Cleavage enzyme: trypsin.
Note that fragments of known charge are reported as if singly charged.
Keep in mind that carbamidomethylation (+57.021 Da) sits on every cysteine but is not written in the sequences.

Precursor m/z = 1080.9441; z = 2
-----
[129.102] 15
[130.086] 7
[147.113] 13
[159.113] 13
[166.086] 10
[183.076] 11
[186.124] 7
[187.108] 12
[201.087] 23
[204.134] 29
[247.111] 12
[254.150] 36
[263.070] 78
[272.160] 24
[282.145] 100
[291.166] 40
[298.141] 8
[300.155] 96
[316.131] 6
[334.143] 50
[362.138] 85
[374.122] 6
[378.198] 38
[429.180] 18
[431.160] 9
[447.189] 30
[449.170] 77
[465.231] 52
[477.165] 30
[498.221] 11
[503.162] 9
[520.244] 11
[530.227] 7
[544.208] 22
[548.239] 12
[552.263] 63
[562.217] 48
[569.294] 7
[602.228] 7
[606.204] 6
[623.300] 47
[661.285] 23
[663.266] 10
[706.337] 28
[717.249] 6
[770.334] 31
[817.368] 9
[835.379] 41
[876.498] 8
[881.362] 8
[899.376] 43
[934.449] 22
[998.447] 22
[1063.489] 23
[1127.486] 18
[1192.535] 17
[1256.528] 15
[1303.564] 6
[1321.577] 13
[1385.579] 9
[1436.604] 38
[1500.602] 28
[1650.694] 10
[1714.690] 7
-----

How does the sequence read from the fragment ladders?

The precursor's neutral mass is 2159.874 Da, given m/z 1080.9441 and charge 2+.

y series, reading in from the C-terminus, initial value water plus a proton (19.018):
y1 147.113: +128.095 = K
y2 204.134: +57.021 = G
y3 291.166: +87.032 = S
y4 378.198: +87.032 = S
y5 465.231: +87.033 = S
y6 552.263: +87.032 = S
y7 623.300: +71.037 = A
y8 770.334: +147.034 = M(+15.99)
y9 899.376: +129.042 = E
y10 998.447: +99.071 = V
y11 1127.486: +129.039 = E
y12 1256.528: +129.042 = E
y13 1385.579: +129.051 = E
y14 1500.602: +115.023 = D
y16 1714.690: +214.088 = a gap (could be D + V, in either order)
From: last y ion; to: whole peptide (MH+); difference: 446.19 = residues not identified by this step

b ladder, starting at 1.007 for a proton, read from the N-terminus:
b2 201.087: +200.080 = a gap (could be A + E, in either order)
b3 300.155: +99.068 = V
b4 447.189: +147.034 = M(+15.99)
b5 562.217: +115.028 = D
b6 661.285: +99.068 = V

These singly charged ions give only part of the sequence: {200.080}VM(ox)DVDEEEVEM(ox)ASSSSGK.

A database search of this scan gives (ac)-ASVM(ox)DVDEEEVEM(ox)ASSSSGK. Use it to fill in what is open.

Gap 200.080 -> (ac)-AS (200.080)
Its calculated mass is 2159.872 Da, and the precursor gives 2159.874.

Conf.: confident
Explained peaks:
y1-H2O	129.102
y1-NH3	130.086
y1	147.113
b2-H2O	183.076
y2-H2O	186.124
y2-NH3	187.108
b2	201.087
y2	204.134
internal-VM(ox)	247.111
internal-M(ox)D	263.070
a3	272.160
b3-H2O	282.145
y3	291.166
b3	300.155
internal-SVM(ox)-H2O	316.131
internal-SVM(ox)	334.143
internal-VM(ox)D	362.138
internal-DEE	374.122
y4	378.198
b4-H2O	429.180
b4	447.189
internal-SVM(ox)D	449.170
y5	465.231
internal-M(ox)DVD	477.165
b5-CH4SO	498.221
internal-DEEE	503.162
b5-H2O	544.208
y6	552.263
b5	562.217
y7	623.300
b6	661.285
y8-CH4SO	706.337
y8	770.334
y9-CH4SO	835.379
y9-H2O	881.362
y9	899.376
y10-CH4SO	934.449
y10	998.447
y11-CH4SO	1063.489
y11	1127.486
y12-CH4SO	1192.535
y12	1256.528
y13-CH4SO	1321.577
y13	1385.579
y14-CH4SO	1436.604
y14	1500.602
y16-CH4SO	1650.694
y16	1714.690